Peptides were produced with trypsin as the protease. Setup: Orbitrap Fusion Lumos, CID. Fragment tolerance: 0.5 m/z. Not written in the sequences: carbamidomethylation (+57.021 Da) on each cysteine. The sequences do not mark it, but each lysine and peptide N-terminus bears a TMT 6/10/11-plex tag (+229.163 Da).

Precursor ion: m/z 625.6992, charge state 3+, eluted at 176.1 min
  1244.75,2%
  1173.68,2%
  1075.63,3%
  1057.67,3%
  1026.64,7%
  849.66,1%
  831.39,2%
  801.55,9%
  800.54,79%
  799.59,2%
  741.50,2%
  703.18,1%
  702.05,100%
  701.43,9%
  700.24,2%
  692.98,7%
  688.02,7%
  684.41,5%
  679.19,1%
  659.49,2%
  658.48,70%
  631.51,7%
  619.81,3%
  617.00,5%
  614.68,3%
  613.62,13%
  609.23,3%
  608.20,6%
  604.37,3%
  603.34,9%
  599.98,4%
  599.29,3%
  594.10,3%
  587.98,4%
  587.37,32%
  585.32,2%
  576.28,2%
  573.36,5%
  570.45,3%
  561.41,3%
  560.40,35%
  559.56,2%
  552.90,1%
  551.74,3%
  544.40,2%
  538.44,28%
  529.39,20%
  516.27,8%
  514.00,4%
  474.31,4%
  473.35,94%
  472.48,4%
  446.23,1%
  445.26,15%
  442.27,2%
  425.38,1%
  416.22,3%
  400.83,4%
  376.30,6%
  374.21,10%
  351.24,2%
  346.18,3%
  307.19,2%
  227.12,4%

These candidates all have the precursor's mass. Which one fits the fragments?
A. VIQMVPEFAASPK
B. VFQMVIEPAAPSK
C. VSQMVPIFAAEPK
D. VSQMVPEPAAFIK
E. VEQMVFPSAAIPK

Best fit: A
Number of matched b and y ions: 18 for A, 11 for B, 6 for C, 4 for D and 2 for E.

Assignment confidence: very strong, 99%
Assignments: 702.05 b11++, 473.35 y2, 800.54 b5, 658.48 b10++, 560.40 y3, 587.37 b8++, 538.44 y8++, 529.39 y8-H2O++, 801.55 b5 iso1, 701.43 b4, 631.51 y4, 692.98 b11-H2O++, 1026.64 b7, 376.30 y1, 514.00 b7++, 474.31 y2 iso1, 570.45 b3, 1075.63 y8, 561.41 y3 iso1, 1244.75 b9, 1173.68 b8